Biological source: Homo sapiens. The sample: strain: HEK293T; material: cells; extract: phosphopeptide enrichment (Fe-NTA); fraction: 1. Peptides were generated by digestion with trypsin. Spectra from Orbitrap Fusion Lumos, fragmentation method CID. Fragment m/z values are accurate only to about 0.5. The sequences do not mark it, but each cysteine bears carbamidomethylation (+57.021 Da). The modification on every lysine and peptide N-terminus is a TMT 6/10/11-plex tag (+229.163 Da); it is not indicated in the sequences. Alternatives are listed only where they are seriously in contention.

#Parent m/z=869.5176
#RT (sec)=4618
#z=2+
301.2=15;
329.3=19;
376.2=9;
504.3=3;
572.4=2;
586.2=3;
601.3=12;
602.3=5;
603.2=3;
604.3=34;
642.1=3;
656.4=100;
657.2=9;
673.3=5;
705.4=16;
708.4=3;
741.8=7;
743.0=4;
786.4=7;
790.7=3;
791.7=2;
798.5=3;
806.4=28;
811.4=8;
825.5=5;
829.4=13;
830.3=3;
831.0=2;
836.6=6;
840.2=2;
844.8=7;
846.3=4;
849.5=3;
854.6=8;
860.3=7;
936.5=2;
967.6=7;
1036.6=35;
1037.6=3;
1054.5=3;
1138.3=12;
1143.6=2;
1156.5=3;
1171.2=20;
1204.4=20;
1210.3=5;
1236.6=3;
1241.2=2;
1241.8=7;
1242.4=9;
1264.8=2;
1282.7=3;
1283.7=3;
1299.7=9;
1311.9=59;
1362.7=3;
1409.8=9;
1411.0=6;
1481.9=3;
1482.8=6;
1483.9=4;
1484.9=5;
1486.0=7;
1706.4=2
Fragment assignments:
- 376.2: y_1 +K
- 604.3: y_3 +PM
- 1241.8: y_6 +KLS[+79.9663]
- 1409.8: y_8 +PA
- 705.4: y_8^2+
- 329.3: b_1 +V
- 854.6: b_4 +PAK
- 967.6: b_5 +L
- 1362.7: b_8 +S[+79.9663]PM
- 673.3: y_4-H3PO4
- 786.4: y_5-H3PO4
- 1143.6: y_6-H3PO4
- 572.4: y_6-H3PO4^2+
- 1311.9: y_8-H3PO4
- 656.4: y_8-H3PO4^2+
- 836.6: b_4-H2O
- 1036.6: b_6-H3PO4
- 1264.8: b_8-H3PO4
- 301.2: a_1
- 1037.6: b_6-H3PO4 13C
- 1411.0: y_8 13C
Leading candidate: VPAKLS[+79.9663]PMK (almost certain, 99%)
Modified residues: phosphorylation on S6
Elemental formula: C68[13C]12H140N14[15N]3O20PS
Calculated mass: 1737.0233 Da
Mass error: -1.5 ppm
Explained intensity: 57%
From protein: Nuclear pore complex protein Nup214 (NUP214, P35658)
Location: 935-943
Precursor neutral mass: 1737.021 Da
Residues whose order the peaks leave open: P2-A3, P7-M8